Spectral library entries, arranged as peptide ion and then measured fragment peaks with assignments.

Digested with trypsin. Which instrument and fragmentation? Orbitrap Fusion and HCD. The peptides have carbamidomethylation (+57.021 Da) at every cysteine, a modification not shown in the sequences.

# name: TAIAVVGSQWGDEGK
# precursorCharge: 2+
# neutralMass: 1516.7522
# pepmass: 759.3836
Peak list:
129.102/51 [y1-H2O]
130.086/24 [y1-NH3]
136.075/90
143.118/16
145.097/33 [a2]
147.112/46 [y1]
157.133/21
167.081/17
171.112/21
171.149/18
173.092/62 [b2]
173.128/22
173.458/31
173.468/22
175.118/44
185.128/35
185.164/16
197.128/19
199.180/24
201.123/27
204.134/22 [y2]
212.102/17
215.139/23
217.081/24
226.118/16
235.143/35
241.154/19
243.133/23
244.092/17
244.165/22
259.074/19
262.085/19
263.139/36
277.085/17
284.196/20 [internal-IAV]
286.176/78 [b3]
318.147/19
322.187/29
325.186/33
333.176/18 [y3]
339.203/20 [b4-H2O]
343.197/28 [internal-VVGS]
346.124/17
357.213/77 [b4]
416.192/21
438.271/18 [b5-H2O]
456.282/23 [b5]
505.225/42 [y5]
647.350/34
691.304/37 [y6]
794.463/16
906.393/24 [y8]
907.545/31
928.472/21
952.471/36
963.414/100 [y9]
967.428/16
982.444/30
1062.483/88 [y10]
1066.496/18
1066.640/26
1085.575/27
1161.550/38 [y11]
1232.587/36 [y12]
P(correct): 99%